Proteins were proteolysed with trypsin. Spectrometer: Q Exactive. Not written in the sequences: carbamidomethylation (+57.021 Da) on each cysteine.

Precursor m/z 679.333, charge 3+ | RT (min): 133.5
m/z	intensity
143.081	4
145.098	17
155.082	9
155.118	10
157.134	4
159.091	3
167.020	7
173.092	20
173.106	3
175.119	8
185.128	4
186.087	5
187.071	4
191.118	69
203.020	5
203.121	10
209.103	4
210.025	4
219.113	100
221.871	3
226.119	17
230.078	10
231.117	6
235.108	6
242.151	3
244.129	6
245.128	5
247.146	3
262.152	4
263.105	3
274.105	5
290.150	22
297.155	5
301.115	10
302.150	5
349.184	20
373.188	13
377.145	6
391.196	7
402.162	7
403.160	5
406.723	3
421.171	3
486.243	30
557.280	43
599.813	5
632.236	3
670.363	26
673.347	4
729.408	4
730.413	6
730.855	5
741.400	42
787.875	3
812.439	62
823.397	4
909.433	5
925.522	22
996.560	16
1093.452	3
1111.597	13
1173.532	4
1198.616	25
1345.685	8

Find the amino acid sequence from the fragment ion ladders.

At charge 3+, a precursor m/z of 679.333 gives a neutral mass of 2034.977 Da.

The y series goes from the C-terminus, and its starting value is water plus a proton (19.018):
y1 175.119: +156.101 = R
y2 262.152: +87.033 = S
y3 349.184: +87.032 = S
y4 486.243: +137.059 = H
y5 557.280: +71.037 = A
y6 670.363: +113.083 = L/I
y7 741.400: +71.037 = A
y8 812.439: +71.039 = A
y9 925.522: +113.083 = L/I
y10 996.560: +71.038 = A
y12 1198.616: +202.056 = maybe D + S; order not shown
y13 1345.685: +147.069 = F
Between the last y ion and the whole peptide (MH+): 690.30 = a gap of unknown composition

Here is the b series, read from the N-terminus and starting from a proton (1.007):
b2 219.113: +218.106 = maybe A + F; order not shown
b3 290.150: +71.037 = A
b4 391.196: +101.046 = T

Given the precursor mass, the b ion at 391.196 and the y ion at 1345.685 break bonds that are 300.11 apart: maybe H + Y, or N + W; order not shown

The steps fix [gap 218.106]AT[gap 300.11]F[gap 202.056]ALAALAHSSR, where a mass stands for residues that they leave open. Leu and Ile weigh the same, so both are written L.

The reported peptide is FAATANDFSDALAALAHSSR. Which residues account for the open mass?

FA accounts for the 218.106 gap (calc. 218.106).
AND accounts for the 300.11 gap (calc. 300.107).
SD accounts for the 202.056 gap (calc. 202.059).
The peptide's calculated mass is 2034.976 Da.

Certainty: 99%
Annotated peaks:
219.11: b(2)
191.12: a(2)
812.44: y(8)
557.28: y(5)
741.40: y(7)
486.24: y(4)
670.36: y(6)
1198.62: y(12)
925.52: y(9)
290.15: b(3)
349.18: y(3)
173.09: internal AT
226.12: internal AAT-H2O
145.10: internal AT-CO
996.56: y(10)
373.19: b(4)-H2O
301.12: internal AND
230.08: internal ND
155.08: internal AT-H2O
175.12: y(1)
1345.69: y(13)
402.16: internal TAND
391.20: b(4)
235.11: y(4)-NH3²⁺
244.13: internal AAT
377.15: internal NDF
599.81: y(12)²⁺
274.11: internal SDA
186.09: internal AN
730.86: y(14)²⁺
262.15: y(2)
185.13: internal AL
673.35: y(13)²⁺
187.07: internal DA
157.13: internal AL-CO
823.40: y(16)²⁺
143.08: internal AA
209.10: internal AH
1093.45: b(11)-H2O
787.88: y(15)²⁺
263.11: internal DF
421.17: internal FSDA
406.72: y(8)²⁺